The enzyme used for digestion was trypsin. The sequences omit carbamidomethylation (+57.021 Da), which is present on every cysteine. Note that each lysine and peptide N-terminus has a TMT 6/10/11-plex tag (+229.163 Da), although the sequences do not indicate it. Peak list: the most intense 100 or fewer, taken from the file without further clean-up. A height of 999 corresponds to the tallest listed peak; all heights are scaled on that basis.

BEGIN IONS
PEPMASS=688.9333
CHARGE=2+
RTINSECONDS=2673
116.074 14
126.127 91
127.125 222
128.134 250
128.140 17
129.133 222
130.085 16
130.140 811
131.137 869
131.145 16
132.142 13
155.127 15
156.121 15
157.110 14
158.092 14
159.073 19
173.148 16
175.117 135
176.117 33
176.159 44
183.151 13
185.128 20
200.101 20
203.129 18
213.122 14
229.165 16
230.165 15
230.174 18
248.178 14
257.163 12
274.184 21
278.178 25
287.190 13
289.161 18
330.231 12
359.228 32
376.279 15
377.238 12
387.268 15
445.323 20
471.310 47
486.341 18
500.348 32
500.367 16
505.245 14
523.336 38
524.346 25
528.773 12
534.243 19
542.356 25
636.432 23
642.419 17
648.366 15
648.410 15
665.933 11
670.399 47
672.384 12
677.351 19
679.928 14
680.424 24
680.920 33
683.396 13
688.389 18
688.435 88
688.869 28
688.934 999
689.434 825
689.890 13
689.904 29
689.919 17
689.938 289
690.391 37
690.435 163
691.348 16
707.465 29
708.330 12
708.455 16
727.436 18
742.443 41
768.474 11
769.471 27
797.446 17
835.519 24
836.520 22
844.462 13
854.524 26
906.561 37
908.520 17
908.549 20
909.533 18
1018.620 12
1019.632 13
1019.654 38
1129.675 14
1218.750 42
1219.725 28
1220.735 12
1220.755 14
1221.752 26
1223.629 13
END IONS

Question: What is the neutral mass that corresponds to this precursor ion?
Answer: Neutral mass: 1375.852 Da; formula: (m/z − 1.00728) × 2.

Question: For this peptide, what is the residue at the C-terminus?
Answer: K = lysine.

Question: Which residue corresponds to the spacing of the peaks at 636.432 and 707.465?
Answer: The spacing comes out at 71.033. That corresponds to alanine (A), residue mass 71.037.

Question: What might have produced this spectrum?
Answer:
1. QLAQALFK [almost certain]

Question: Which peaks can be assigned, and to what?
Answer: 126.127 (tag reporter); 127.125 (tag reporter); 128.134 (tag reporter); 128.140 (tag reporter); 129.133 (tag reporter); 130.140 (tag reporter); 131.137 (tag reporter); 131.145 (tag reporter); 132.142 (tag reporter M+1); 330.231 (a1); 376.279 (y1); 471.310 (b2); 523.336 (y2); 542.356 (b3); 636.432 (y3); 670.399 (b4); 679.928 (precursor-H2O 2+); 680.424 (precursor-NH3 2+); 680.920 (precursor-NH3 2+ M+1); 688.934 (precursor 2+); 689.434 (precursor 2+ M+1); 707.465 (y4); 835.519 (y5); 836.520 (y5 M+1); 854.524 (b6); 906.561 (y6); 1019.654 (y7)

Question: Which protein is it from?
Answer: Qa-SNARE protein, Tlg2/syntaxin16-family (HaLaN_03486, A0A699YZF9, Haematococcus lacustris), residues 152 to 159.

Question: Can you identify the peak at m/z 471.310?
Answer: m/z 471.310: b2, the first 2 residues (QL), charge 1+.

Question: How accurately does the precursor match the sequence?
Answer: By calculation the m/z is 688.9369, which means an error of -5.3 ppm.

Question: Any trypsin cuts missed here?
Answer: Zero missed sites.